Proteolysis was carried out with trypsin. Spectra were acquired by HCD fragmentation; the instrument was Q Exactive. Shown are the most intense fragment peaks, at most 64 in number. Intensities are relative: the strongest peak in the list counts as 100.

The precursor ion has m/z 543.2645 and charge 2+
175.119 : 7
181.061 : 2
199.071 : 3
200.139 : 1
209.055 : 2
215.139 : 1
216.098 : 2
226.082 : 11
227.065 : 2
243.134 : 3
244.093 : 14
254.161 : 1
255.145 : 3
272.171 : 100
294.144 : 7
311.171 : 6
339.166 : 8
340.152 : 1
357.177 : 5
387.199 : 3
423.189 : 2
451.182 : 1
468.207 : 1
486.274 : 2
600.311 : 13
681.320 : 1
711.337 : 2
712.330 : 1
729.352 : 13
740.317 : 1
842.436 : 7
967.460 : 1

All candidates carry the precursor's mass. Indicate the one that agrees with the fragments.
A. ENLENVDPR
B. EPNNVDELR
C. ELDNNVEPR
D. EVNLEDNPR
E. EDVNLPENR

Answer: A, ENLENVDPR. Series b and y, matched ions: 8 for A, 1 for B, 3 for C, 2 for D and 1 for E.

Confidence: 0.99
Labelled peaks: y2 272.171 | b2 244.093 | y5 600.311 | y6 729.352 | b2-H2O 226.082 | b3-H2O 339.166 | y7 842.436 | y1 175.119 | b3 357.177 | y2-NH3 255.145 | int. LE 243.134 | y3 387.199 | a2 216.098 | b2-NH3 227.065 | y6-H2O 711.337 | b4-H2O 468.207 | b6-H2O 681.320 | y2-H2O 254.161 | y6-NH3 712.330 | int. LE-CO 215.139 | b3-NH3 340.152